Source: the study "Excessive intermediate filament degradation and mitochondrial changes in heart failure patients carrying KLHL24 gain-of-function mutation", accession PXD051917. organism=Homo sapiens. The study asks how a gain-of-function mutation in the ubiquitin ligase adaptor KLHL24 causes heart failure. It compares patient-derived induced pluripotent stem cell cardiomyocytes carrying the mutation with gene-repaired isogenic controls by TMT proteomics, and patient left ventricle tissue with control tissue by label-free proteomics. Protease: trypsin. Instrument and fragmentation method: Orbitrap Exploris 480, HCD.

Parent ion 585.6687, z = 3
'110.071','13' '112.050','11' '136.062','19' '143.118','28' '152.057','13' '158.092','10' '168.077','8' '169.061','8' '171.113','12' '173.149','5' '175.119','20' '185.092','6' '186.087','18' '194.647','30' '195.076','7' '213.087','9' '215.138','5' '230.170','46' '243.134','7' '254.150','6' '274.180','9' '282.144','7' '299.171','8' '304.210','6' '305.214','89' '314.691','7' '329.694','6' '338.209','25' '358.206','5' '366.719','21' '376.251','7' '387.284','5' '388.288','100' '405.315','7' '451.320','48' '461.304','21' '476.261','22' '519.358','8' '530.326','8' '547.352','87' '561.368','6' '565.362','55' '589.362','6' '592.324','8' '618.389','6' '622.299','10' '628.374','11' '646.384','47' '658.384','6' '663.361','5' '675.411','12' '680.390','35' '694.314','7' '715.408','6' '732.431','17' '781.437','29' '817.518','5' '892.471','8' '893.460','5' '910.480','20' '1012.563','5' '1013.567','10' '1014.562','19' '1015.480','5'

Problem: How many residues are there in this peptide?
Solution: Residues: 10.

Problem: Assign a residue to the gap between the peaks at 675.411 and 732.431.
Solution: Measured gap 57.020 versus residue mass 57.021: a match to glycine (G).

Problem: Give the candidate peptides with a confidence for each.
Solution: NK(tmtpro)QGLETDNK(tmtpro) [almost certain]

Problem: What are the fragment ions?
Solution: 274.180 (b2^2+) | 299.171 (internal QGL) | 305.214 (whole tag) | 329.694 (b3-NH3^2+) | 338.209 (b3^2+) | 358.206 (b4-NH3^2+) | 366.719 (b4^2+) | 451.320 (y1) | 519.358 (a2) | 530.326 (b2-NH3) | 547.352 (b2) | 565.362 (y2) | 618.389 (internal K(tmtpro)QG) | 658.384 (b3-NH3) | 663.361 (y3-NH3) | 675.411 (b3) | 680.390 (y3) | 715.408 (b4-NH3) | 732.431 (b4) | 781.437 (y4) | 892.471 (y5-H2O) | 893.460 (y5-NH3) | 910.480 (y5)

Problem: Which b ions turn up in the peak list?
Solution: b2, b3 and b4.